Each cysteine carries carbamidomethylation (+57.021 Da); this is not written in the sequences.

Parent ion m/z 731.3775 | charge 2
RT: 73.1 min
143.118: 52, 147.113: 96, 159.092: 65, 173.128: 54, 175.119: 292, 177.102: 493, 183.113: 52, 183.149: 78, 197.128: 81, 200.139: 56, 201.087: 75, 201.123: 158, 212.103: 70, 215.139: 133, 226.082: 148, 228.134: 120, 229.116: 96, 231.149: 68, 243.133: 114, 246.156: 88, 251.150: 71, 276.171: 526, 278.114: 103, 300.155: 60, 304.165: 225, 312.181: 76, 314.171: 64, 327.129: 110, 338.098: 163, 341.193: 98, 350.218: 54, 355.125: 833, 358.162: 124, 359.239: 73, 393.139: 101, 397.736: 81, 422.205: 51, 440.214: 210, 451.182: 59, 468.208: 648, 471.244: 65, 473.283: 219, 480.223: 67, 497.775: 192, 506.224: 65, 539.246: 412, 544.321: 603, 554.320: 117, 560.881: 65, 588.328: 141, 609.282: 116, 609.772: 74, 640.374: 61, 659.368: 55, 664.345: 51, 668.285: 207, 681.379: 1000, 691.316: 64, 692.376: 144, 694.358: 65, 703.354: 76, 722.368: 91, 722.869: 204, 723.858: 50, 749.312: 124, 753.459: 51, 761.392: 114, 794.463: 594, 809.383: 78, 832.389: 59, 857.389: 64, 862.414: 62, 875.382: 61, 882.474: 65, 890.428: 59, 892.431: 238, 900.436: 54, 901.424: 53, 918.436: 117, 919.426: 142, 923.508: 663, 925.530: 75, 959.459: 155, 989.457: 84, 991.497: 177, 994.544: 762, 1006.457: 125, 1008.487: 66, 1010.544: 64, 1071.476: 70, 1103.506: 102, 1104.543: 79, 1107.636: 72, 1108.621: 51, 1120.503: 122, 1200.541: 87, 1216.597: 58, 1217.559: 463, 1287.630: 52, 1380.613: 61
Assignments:
- y_1 +R, 175.119
- y_2 +A, 246.156
- y_3 +L, 359.239
- y_4 +N, 473.283
- y_5 +A, 544.321
- y_6 +H, 681.379
- y_6^2, 341.193
- y_7 +L, 794.463
- y_7^2, 397.736
- y_8 +E, 923.508
- y_9 +A, 994.544
- y_9^2, 497.775
- y_10 +L, 1107.636
- y_10^2, 554.320
- b_2 +(pyro)-QN, 226.082
- b_3 +E, 355.125
- b_4 +L, 468.208
- b_5 +A, 539.246
- b_6 +E, 668.285
- b_8 +LH, 918.436
- b_10 +AN, 1103.506
- b_11 +L, 1216.597
- b_12 +A, 1287.630
- b_3-NH3, 338.098
- b_4-NH3, 451.182
- a_3, 327.129
- a_4, 440.214
- p-H2O^2, 722.368
- p-NH3^2, 722.869
- internal NL-CO, 200.139
- internal AE, 201.087
- internal EL-CO, 215.139
- internal NL, 228.134
- internal EL, 243.133
- internal LH, 251.150
- internal ELA, 314.171
Leading candidate: (pyro)-QNELAELHANLAR
Probability: 0.99
Elemental formula: C62H100N20O21
Error: +2.2 ppm
Protein: Nuclear mitotic apparatus protein 1 (NUMA1, Q14980)
Residues: 871-883
Taxon: Homo sapiens

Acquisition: Material from Homo sapiens was analysed. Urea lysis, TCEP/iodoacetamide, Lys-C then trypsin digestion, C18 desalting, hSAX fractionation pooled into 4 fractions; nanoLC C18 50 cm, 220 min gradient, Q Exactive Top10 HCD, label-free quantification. Experimental condition: strain: NB4; material: cells; medium: RPMI-1640; method: label-free nanoLC-MS/MS, Q Exactive, Top10 HCD. Precursors were fragmented using HCD.